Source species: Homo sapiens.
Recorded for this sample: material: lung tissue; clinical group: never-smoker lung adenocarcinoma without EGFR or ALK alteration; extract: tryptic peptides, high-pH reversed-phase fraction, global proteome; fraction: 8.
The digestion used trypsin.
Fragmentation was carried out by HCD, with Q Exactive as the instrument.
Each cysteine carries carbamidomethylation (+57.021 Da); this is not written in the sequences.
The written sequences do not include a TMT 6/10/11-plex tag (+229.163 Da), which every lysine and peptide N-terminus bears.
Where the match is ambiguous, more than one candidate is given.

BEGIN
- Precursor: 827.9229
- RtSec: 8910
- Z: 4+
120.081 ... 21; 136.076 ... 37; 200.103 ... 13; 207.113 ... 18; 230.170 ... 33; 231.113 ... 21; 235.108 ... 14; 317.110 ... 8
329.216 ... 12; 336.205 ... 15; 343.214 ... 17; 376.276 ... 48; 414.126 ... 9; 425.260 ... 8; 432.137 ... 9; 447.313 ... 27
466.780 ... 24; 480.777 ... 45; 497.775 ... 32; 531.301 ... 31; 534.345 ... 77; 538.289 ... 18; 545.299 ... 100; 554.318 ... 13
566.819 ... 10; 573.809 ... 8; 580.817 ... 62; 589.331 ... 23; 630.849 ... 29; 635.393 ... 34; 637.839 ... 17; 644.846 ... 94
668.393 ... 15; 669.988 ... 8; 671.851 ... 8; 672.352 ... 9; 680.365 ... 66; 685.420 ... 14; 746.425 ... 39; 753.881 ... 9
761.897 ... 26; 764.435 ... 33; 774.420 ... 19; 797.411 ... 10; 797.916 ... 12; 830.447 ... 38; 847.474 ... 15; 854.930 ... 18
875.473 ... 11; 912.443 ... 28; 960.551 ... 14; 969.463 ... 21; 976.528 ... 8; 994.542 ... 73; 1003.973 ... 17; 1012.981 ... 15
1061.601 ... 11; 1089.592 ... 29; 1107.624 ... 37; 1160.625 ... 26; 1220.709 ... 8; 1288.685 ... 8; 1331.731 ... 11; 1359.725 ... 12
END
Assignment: RAVEFQEAQAYADDNSLLFM(+15.99)ETSAK
Match confidence: 0.90
Other possibilities: nothing close
Calculated mass: 3307.6437 Da | Precursor error: +5.7 ppm | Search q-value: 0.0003 | Neutral mass: 3307.662 Da | Order not shown by the fragments: R1-E4, F5-Q6, L17-M20
Labelled peaks: {"immonium F": 120.081, "immonium Y": 136.076, "internal AQ": 200.103, "internal AY-28": 207.113, "whole tag": 230.170, "internal AY": 235.108, "internal DNS": 317.110, "b4^2+": 343.214, "y1": 376.276, "internal DDNS": 432.137, "y2": 447.313, "b6^2+": 480.777, "y3": 534.345, "b7^2+": 545.299, "b8^2+": 580.817, "y4": 635.393, "b9^2+": 644.846, "b4-17": 668.393, "b10-17^2+": 671.851, "b10-17^2+ isotope": 672.352, "b10^2+": 680.365, "b4": 685.420, "y5-18": 746.425, "b11^2+": 761.897, "y5": 764.435, "b12^2+": 797.411, "b12^2+ isotope": 797.916, "y6-64": 847.474, "b13^2+": 854.930, "b14^2+": 912.443, "b6": 960.551, "b15^2+": 969.463, "y7-64": 994.542, "b16-18^2+": 1003.973, "b16^2+": 1012.981, "a7": 1061.601, "b7": 1089.592, "y8-64": 1107.624, "b8": 1160.625, "y9-64": 1220.709, "b9": 1288.685, "a10": 1331.731, "b10": 1359.725}